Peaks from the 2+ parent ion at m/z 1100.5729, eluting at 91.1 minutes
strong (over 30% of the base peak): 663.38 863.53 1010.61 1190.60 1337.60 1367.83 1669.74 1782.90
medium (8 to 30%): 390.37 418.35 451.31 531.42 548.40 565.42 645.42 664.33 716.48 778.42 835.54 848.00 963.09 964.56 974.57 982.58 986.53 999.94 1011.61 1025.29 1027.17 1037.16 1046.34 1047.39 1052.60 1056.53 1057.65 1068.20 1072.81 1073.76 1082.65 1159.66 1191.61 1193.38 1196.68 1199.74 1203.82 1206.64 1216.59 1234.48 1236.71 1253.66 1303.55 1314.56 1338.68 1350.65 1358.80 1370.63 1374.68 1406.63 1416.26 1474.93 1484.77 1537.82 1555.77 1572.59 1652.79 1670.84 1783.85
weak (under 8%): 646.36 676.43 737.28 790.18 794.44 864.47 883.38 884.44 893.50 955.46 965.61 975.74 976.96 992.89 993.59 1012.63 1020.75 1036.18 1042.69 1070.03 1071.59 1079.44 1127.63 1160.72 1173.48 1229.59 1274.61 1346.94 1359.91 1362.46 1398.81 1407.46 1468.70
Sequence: [TMTpro]-IINAFFPEGEDQVNFR (near certain, 99%)
Mods: a TMTpro tag on the N-terminus
Monoisotopic mass: 2199.1285 Da
Precursor mass error: +1.2 ppm
Intensity explained: 51%
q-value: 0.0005
Protein: Calcineurin B homologous protein 1 (CHP1, Q99653)
Position in protein: 66-81
Measured neutral mass: 2199.131 Da
Marked peaks: [(390.37, "a1"), (418.35, "b1"), (531.42, "b2"), (645.42, "b3"), (663.38, "y5"), (664.33, "y5 13C"), (716.48, "b4"), (778.42, "y6"), (835.54, "a5 or y14++"), (863.53, "b5"), (864.47, "b5 13C"), (964.56, "y8"), (965.61, "y8 13C"), (982.58, "a6"), (993.59, "b6-NH3"), (1010.61, "b6"), (1011.61, "b6 13C"), (1173.48, "y10-NH3"), (1190.60, "y10"), (1191.61, "y10 13C"), (1236.71, "b8"), (1337.60, "y11"), (1338.68, "y11 13C"), (1484.77, "y12"), (1537.82, "b11"), (1555.77, "y13"), (1652.79, "y14-NH3"), (1669.74, "y14"), (1670.84, "y14 13C"), (1782.90, "y15"), (1783.85, "y15 13C")]

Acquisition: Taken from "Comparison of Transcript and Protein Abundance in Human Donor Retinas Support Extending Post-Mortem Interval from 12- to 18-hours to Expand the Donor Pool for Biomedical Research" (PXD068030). The sample under study is from Homo sapiens. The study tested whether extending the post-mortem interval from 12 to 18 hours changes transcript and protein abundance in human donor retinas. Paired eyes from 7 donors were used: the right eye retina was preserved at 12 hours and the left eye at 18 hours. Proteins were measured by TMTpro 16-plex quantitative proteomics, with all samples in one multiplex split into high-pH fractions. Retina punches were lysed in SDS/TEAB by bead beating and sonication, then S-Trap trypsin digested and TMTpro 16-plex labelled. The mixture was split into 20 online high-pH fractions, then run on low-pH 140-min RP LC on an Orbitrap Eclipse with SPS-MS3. Experimental condition: material: retina (macular punch inferior to fovea); mixed in multiplex: post-mortem interval 12 h and 18 h, 7 donors; fraction: high pH fraction 30% acetonitrile. The peptides result from digestion with trypsin. MS/MS on Orbitrap Eclipse, fragmentation by CID. Fragment masses are of low resolution, good to about 0.5 m/z.